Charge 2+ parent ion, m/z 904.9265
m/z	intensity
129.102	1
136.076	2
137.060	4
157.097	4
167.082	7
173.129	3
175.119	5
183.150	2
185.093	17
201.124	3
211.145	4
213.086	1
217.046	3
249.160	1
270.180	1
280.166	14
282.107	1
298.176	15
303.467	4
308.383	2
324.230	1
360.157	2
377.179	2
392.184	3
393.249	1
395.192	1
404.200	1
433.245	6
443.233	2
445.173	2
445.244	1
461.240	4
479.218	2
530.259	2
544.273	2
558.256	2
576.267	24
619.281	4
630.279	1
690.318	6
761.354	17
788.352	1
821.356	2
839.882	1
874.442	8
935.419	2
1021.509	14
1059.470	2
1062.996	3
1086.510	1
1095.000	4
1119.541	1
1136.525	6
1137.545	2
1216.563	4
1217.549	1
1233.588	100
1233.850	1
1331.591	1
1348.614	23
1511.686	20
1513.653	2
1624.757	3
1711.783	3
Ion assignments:
175.119 y1
377.179 y3
619.281 y5
690.318 y6
761.354 y7
874.442 y8
1021.509 y9
1136.525 y10
1233.588 y11
1348.614 y12
1511.686 y13
1624.757 y14
1711.783 y15
185.093 b2
298.176 b3
461.240 b4
576.267 b5
788.352 b7
935.419 b8
1119.541 b10
360.157 y3-NH3
1216.563 y11-NH3
1331.591 y12-NH3
167.082 b2-H2O
280.166 b3-H2O
443.233 b4-H2O
558.256 b5-H2O
157.097 a2
270.180 a3
433.245 a4
173.129 int(SI-CO)
201.124 int(SI)
213.086 int(DP)
392.184 int(IYD)
479.218 int(SIYD)
136.076 immonium Y
Best match: PSIYDPDFIAANQSDR - near certain
Calculated mass: 1807.8377 Da | Mass error: +0.4 ppm | Explained intensity: 86% | Cleavages seen: 13 of 15 | Protein match: Inositol-3-phosphate synthase (Inos, O97477) | Species: Drosophila melanogaster | Stretches of unproven order: N12-Q13, S14-D15

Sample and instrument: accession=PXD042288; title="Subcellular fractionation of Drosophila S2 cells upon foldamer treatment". The biological material was derived from Drosophila melanogaster. Sample conditions: material: cultured cells; medium: Schneider's Drosophila medium; time: 48 h. Enzyme: trypsin. Acquisition: HCD on Q Exactive HF.